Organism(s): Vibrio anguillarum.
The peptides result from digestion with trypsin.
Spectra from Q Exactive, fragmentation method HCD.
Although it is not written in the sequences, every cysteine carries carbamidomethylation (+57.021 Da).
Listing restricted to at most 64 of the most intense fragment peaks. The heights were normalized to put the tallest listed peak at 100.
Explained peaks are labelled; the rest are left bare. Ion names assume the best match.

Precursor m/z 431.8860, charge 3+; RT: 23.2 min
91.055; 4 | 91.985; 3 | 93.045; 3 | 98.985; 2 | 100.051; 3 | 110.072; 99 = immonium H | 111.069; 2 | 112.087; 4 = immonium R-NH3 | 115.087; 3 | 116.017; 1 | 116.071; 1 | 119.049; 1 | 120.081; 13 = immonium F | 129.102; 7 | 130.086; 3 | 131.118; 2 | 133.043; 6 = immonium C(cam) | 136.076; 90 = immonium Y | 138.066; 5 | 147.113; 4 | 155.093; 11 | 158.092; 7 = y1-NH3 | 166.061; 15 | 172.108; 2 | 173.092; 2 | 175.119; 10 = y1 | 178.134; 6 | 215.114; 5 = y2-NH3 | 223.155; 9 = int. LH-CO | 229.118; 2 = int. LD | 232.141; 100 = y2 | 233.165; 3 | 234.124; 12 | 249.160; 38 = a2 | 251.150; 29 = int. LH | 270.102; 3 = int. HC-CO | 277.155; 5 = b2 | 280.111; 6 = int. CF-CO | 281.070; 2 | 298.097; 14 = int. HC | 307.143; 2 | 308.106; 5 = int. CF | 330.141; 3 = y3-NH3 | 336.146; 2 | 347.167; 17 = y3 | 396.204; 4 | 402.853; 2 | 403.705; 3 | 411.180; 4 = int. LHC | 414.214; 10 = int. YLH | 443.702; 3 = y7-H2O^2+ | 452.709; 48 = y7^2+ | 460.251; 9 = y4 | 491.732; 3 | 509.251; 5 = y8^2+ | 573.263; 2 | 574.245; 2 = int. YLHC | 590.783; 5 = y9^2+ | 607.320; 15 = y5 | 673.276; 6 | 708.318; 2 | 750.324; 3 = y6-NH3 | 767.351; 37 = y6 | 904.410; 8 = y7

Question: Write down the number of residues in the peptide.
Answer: Peptide length = 10 residues.

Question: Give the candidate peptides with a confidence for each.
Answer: IYLHCFLDGR (99%)

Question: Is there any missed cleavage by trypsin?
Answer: No, none.

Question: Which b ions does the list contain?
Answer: b2.

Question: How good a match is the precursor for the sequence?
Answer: The mass error is +2.0 ppm, as the calculated m/z is 431.8851.